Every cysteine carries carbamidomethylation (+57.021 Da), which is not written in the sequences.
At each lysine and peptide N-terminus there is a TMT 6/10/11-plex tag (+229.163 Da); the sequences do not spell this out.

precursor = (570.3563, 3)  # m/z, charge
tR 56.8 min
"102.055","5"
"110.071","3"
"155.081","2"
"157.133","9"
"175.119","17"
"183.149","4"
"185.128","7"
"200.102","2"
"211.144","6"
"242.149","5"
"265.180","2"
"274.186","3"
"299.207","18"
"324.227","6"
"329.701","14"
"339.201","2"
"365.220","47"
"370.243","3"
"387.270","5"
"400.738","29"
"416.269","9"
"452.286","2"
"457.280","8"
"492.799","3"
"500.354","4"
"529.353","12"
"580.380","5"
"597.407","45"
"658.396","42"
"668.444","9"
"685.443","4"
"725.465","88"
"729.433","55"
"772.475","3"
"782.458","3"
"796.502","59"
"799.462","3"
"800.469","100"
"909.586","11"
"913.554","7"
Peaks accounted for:
| m/z | ion |
|---|---|
| 800.469 | b(6) |
| 725.465 | y(7) |
| 796.502 | y(8) |
| 729.433 | b(5) |
| 597.407 | y(5) |
| 658.396 | b(4) |
| 299.207 | y(5) 2+ |
| 175.119 | y(1) |
| 529.353 | b(3) |
| 909.586 | y(9) |
| 668.444 | y(6) |
| 416.269 | b(2) |
| 157.133 | int. AI-CO |
| 185.128 | int. AI |
| 913.554 | b(7) |
| 324.227 | int. PLL |
| 211.144 | int. PL |
| 242.149 | int. IAG |
| 387.270 | y(3) |
| 580.380 | y(5)-NH3 |
| 102.055 | imm(E) |
| 500.354 | y(4) |
| 183.149 | int. PL-CO |
| 274.186 | y(2) |
| 370.243 | y(3)-NH3 |
| 782.458 | b(6)-H2O |
| 772.475 | a(6) |
| 339.201 | int. GAPL |
| 200.102 | int. AGA |
Peptide: SVIEAAIAGAPLLVR - secure, 99%
Molecular formula: C75[13C]4H138N19[15N]O21
Monoisotopic mass: 1708.0450 Da
Intensity explained: 82%
Bonds covered: 13 of 14
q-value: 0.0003
Stretches of unproven order: S1-V2

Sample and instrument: The sample was obtained from Oceanidesulfovibrio marinus. Experimental condition: run type: fraction series; strain: CS1; material: cells. Digest: trypsin. The fragmentation method was HCD, and the measurements were made on Q Exactive Plus.